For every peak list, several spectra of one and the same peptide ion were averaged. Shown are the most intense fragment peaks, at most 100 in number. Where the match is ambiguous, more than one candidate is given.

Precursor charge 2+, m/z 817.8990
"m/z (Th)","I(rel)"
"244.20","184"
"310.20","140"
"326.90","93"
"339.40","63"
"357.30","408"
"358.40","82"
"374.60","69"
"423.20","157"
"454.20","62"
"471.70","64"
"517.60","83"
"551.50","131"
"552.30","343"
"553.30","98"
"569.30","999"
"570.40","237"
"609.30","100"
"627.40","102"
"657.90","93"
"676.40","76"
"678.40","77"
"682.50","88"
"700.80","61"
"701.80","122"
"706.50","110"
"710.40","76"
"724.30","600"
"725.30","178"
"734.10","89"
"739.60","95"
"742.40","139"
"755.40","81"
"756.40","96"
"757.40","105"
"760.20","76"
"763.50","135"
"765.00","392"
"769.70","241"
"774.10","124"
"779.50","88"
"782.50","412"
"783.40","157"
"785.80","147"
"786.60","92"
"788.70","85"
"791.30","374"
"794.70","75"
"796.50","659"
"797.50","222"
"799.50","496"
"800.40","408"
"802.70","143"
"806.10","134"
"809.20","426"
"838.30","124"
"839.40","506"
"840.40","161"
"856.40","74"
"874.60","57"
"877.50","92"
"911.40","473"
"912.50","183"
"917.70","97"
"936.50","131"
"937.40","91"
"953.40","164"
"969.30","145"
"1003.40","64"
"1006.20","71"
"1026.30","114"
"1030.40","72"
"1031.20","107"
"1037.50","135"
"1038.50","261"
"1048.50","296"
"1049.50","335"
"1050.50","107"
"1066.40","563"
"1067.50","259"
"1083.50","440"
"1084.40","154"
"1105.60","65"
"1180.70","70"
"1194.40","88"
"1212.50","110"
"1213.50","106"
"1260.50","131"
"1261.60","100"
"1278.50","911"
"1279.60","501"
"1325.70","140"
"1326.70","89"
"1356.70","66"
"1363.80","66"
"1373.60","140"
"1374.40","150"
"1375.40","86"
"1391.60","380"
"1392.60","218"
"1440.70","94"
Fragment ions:
244.20 → y2 +PK
357.30 → y3 +L
569.30 → y5 +PD
682.50 → y6 +I
796.50 → y7 +N
911.40 → y8 +D
1083.50 → y10 +GD
1212.50 → y11 +E
1325.70 → y12 +L
1440.70 → y13 +D
310.20 → b3 +PPD
423.20 → b4 +L
552.30 → b5 +E
609.30 → b6 +G
724.30 → b7 +D
839.40 → b8 +D
953.40 → b9 +N
1066.40 → b10 +I
1278.50 → b12 +PD
1391.60 → b13 +L
454.20 → y4-18
1048.50 → b10-18
1260.50 → b12-18
1373.60 → b13-18
809.20 → parent-18^2+
358.40 → y3 M+1
553.30 → b5 M+1
570.40 → y5 M+1
725.30 → b7 M+1
797.50 → y7 M+1
840.40 → b8 M+1
912.50 → y8 M+1
1067.50 → b10 M+1
1084.40 → y10 M+1
1213.50 → y11 M+1
1261.60 → b12-18 M+1
1279.60 → b12 M+1
1326.70 → y12 M+1
1374.40 → b13-18 M+1
1392.60 → b13 M+1
Sequence: PPDLEGDDNIPDLPK (confidence 99%)
Formula: C71H111N17O27 | Calculated mass: 1633.7835 Da | Explained intensity: 59% | Organism: Schizosaccharomyces pombe | Order not fixed by the main ion series: P11-D12, P14-K15

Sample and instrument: The biological material was derived from Schizosaccharomyces pombe. Ion dissociation was performed by CID. The fragment scans are low resolution (about ±0.5 m/z).